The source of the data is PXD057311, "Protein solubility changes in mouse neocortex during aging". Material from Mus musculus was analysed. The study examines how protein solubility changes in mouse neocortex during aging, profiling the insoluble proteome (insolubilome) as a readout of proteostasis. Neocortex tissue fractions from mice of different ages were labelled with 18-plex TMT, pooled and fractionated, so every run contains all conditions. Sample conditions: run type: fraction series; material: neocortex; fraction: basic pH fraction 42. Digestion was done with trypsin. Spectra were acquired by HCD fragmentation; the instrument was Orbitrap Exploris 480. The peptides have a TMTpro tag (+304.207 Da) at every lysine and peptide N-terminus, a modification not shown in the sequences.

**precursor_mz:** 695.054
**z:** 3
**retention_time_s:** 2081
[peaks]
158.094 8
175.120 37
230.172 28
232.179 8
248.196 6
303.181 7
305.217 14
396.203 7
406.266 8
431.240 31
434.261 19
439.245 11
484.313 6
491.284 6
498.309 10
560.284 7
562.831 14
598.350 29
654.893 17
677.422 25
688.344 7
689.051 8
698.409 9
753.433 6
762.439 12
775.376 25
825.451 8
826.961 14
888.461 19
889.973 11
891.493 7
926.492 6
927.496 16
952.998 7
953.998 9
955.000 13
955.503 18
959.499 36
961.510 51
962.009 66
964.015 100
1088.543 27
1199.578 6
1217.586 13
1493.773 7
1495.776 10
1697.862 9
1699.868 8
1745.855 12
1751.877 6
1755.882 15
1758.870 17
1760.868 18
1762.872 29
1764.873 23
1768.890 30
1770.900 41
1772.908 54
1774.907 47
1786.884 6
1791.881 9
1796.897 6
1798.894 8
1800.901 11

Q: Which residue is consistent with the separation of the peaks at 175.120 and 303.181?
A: The two peaks differ by 128.061; this matches glutamine (Q), residue mass 128.059.

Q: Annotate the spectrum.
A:
175.12,y1
303.18,y2
431.24,y3
560.28,y4
688.34,y5
775.38,y6
888.46,y7
959.50,y8
1088.54,y9
1217.59,y10
825.45,y11 2+
434.26,b1
498.31,b3 2+
562.83,b4 2+
598.35,b5 2+
654.89,b6 2+
698.41,b7 2+
762.44,b8 2+
826.96,b9 2+
158.09,y1-NH3
1199.58,y10-H2O
753.43,b8-H2O 2+
406.27,a1
689.05,parent-H2O 3+
305.22,whole tag

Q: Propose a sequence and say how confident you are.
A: EKEEALSQEQQR
Confidence: secure, 99%